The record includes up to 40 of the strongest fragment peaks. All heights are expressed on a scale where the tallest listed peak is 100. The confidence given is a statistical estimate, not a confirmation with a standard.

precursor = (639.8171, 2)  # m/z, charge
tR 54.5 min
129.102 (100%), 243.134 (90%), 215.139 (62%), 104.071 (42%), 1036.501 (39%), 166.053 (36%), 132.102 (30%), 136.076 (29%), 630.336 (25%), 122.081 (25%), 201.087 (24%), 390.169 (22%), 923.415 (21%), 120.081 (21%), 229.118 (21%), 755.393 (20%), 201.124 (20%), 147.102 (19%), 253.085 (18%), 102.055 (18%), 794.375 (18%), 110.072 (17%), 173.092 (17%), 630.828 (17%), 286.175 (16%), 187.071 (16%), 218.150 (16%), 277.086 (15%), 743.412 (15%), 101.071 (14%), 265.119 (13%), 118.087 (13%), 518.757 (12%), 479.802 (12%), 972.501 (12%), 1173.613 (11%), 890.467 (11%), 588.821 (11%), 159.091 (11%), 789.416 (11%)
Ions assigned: 218.150 = y2, 794.375 = y7, 923.415 = y8, 1036.501 = y9, 518.757 = y9 2+, 243.134 = b2, 201.124 = y2-NH3, 972.501 = y9-CH4SO, 215.139 = a2, 390.169 = internal LEM[Oxidation], 102.055 = imm. E
Proposed peptide: LELEM[Oxidation]NSDLKA, probable
Modifications: oxidation on M5; Formula: C53H91N13O21S; Explained intensity: 34%; Cleavages seen: 4 of 10

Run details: Derived from Homo sapiens. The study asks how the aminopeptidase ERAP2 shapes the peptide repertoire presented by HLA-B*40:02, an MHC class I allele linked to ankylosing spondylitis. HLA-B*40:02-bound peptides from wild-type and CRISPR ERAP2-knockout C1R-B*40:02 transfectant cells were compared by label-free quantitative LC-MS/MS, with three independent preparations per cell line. Sample details: strain: HMy2.C1R transfected with HLA-B*40:02; material: B lymphoblastoid cells; extract: HLA class I-bound peptides (W6/32 immunoaffinity, acid elution). Digestion protocol: none (no protease). Fragmentation by HCD; spectra measured on Q Exactive.